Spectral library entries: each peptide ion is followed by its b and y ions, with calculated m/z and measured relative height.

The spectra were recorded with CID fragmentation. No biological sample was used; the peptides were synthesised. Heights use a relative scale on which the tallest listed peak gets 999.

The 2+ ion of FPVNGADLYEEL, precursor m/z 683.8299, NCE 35
245.128 104 b2
261.145 48 y2
344.197 88 b3
390.187 77 y3
458.240 52 b4
515.261 43 b5
553.250 545 y4
586.298 102 b6
666.334 999 y5
701.325 65 b7
781.361 33 y6
814.409 169 b8
852.399 35 y7
909.420 44 y8
977.473 243 b9
1023.463 122 y9
1106.515 248 b10
1122.531 132 y10
1219.584 10 y11
1235.558 139 b11

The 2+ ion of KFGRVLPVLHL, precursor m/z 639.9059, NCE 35
269.161 138 y2
276.171 1 b2
289.687 1 y5++
294.684 1 b5++
333.192 1 b3
346.229 4 y6++
351.227 2 b6++
382.245 41 y3
399.753 1 b7++
449.287 9 b8++
481.313 9 y4
489.293 10 b4
502.324 6 y9++
505.829 46 b9++
574.359 999 b10++
575.858 100 y10++
578.366 126 y5
588.362 14 b5
691.450 9 y6
701.446 168 b6
790.519 8 y7
798.498 10 b7
897.567 106 b8
946.620 2 y8
1003.641 11 y9
1010.651 379 b9
1147.710 3 b10
1150.709 17 y10

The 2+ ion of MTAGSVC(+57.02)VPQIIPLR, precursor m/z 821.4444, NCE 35
233.095 4 b2
288.203 5 y2
304.133 6 b3
361.154 9 b4
385.256 574 y3
448.186 16 b5
468.305 3 y8++
498.340 257 y4
547.254 31 b6
548.321 9 y9++
597.855 9 y10++
611.424 32 y5
641.371 5 y11++
669.882 15 y12++
705.400 72 y13++
707.285 43 b7
739.482 26 y6
755.924 24 y14++
806.354 200 b8
836.535 999 y7
903.406 10 b9
935.604 147 y8
1031.465 21 b10
1095.634 485 y9
1144.549 136 b11
1194.703 112 y10
1257.633 417 b12
1281.735 40 y11
1338.756 42 y12
1354.686 1 b13
1409.793 6 y13
1467.770 29 b14
1510.841 2 y14

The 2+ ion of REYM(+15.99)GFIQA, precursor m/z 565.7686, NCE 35
218.114 122 y2
286.151 7 b2
327.139 1 b5++
331.198 96 y3
400.673 108 b6++
449.214 27 b3
457.215 578 b7++
478.266 7 y4
521.245 999 b8++
535.287 25 y5
596.250 47 b4
653.271 17 b5
682.323 15 y6
800.340 374 b6
845.386 7 y7
913.424 439 b7
1041.482 6 b8

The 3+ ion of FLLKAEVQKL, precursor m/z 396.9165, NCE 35
132.102 3 y1
194.631 1 y3++
244.166 4 y4++
251.673 1 b4++
260.197 7 y2
261.160 110 b2
287.192 1 b5++
344.205 2 y6++
351.713 9 b6++
374.244 3 b3
388.255 11 y3
408.253 27 y7++
464.795 999 y8++
465.276 999 b8++
487.324 16 y4
502.339 1 b4
521.337 194 y9++
529.324 2 b9++
573.376 1 b5
616.366 4 y5
687.404 30 y6
702.419 6 b6
801.487 1 b7
815.499 2 y7
928.583 1 y8
929.545 3 b8

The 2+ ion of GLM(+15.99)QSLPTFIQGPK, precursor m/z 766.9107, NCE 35
244.166 9 y2
301.187 19 y3
318.148 16 b3
395.727 2 y7++
429.246 44 y4
444.253 29 y8++
446.207 58 b4
533.239 97 b5
542.330 42 y5
544.311 10 y10++
608.340 18 y11++
646.323 371 b6
681.858 129 y12++
689.398 76 y6
790.446 55 y7
887.499 999 y8
991.492 74 b9
1000.583 173 y9
1087.615 94 y10
1104.576 42 b10
1215.673 70 y11
1232.634 60 b11
1289.656 35 b12
1362.709 4 y12
1386.709 28 b13

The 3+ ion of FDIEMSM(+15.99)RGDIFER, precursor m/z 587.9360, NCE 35
175.119 13 y1
226.119 10 y3++
263.103 141 b2
282.661 20 y4++
304.162 10 y2
340.174 5 y5++
368.685 10 y6++
376.187 63 b3
446.735 39 y7++
451.230 80 y3
505.229 61 b4
513.723 27 b8++
520.253 37 y8++
542.234 61 b9++
563.769 216 y9++
564.314 178 y4
599.747 40 b10++
629.289 505 y10++
636.270 42 b5
656.289 24 b11++
679.341 17 y5
693.811 509 y11++
723.302 15 b6
729.823 8 b12++
736.362 31 y6
750.353 999 y12++
794.345 22 b13++
807.866 240 y13++
870.337 3 b7
892.464 2 y7
1026.438 2 b8
1198.487 6 b10

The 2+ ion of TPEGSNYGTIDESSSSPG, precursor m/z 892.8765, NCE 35
260.124 13 y3
328.150 5 b3
347.156 15 y4
385.172 10 b4
434.188 26 y5
472.204 19 b5
521.220 66 y6
586.247 49 b6
650.263 24 y7
749.310 120 b7
765.290 202 y8
878.374 145 y9
907.379 36 b9
979.421 10 y10
1020.463 352 b10
1036.443 109 y11
1135.490 118 b11
1199.506 87 y12
1264.533 132 b12
1313.549 26 y13
1351.565 94 b13
1438.597 37 b14
1457.603 45 y15
1525.629 156 b15
1612.661 999 b16

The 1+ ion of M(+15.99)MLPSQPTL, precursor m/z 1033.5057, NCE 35
330.202 23 y3
392.167 85 b3
458.261 29 y4
489.220 16 b4
545.293 4 y5
576.252 12 b5
642.346 604 y6
704.311 999 b6
755.430 355 y7
801.363 30 b7
886.470 1 y8
902.411 196 b8

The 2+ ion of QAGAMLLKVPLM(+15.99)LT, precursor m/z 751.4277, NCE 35
233.150 18 y2
257.124 9 b3
328.162 32 b4
380.185 42 y3
407.236 7 b8++
409.246 3 y7++
456.770 3 b9++
459.202 49 b5
493.269 13 y4
505.297 5 b10++
522.330 8 y9++
572.286 195 b6
590.322 999 y5
623.369 4 y11++
635.357 355 b12++
685.370 288 b7
687.398 16 y13++
689.390 251 y6
691.899 375 b13++
813.465 142 b8
817.485 443 y7
912.534 869 b9
930.569 438 y8
1009.586 19 b10
1043.653 222 y9
1122.670 72 b11
1174.694 126 y10
1245.731 20 y11
1269.706 31 b12
1302.752 51 y12
1373.790 1 y13
1382.790 5 b13